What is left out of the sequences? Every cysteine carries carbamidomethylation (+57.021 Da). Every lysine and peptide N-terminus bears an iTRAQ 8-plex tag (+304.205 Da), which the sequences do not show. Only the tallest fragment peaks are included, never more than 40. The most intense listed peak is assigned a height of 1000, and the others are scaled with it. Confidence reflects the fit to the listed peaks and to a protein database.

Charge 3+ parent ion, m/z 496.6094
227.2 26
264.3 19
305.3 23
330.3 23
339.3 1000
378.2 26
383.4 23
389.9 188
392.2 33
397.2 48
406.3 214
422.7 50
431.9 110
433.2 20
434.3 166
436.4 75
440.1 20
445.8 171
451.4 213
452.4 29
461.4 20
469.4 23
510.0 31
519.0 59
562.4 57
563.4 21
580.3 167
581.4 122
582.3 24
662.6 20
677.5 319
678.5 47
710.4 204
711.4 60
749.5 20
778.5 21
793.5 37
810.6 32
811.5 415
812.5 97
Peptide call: EFETPEK, probability 99%
Mods: only the fixed ones
Molecular formula: C53[13C]14H106N14[15N]2O21
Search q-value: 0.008
Protein match: Nucleolar protein 58 (Nop58, Q9QZ86)
Position in protein: 31-37
Precursor neutral mass: 1486.806 Da
Order taken from the database: F2-E3
Identified fragments: y3++ = 339.3, y4++ = 389.9, b4-H2O++ = 397.2, a1+ or b4++ = 406.3, b1+ = 434.3, y1+ = 451.4, y1+ M+1 = 452.4, y2-H2O+ = 562.4, y2+ = 580.3, y3+ = 677.5, y3+ M+1 = 678.5, b3+ = 710.4, b3+ M+1 = 711.4, y4+ = 778.5, b4-H2O+ = 793.5, b4+ = 811.5, b4+ M+1 = 812.5

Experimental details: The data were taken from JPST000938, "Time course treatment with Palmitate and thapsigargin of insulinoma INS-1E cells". Sample source (organism): Rattus rattus. Recorded for this sample: material: INS-1E insulinoma cells; strain: INS-1E. Proteolytic enzyme: trypsin. MS instrument: LTQ Orbitrap Velos | fragmentation: CID. Expect fragment mass errors of up to 0.5 m/z.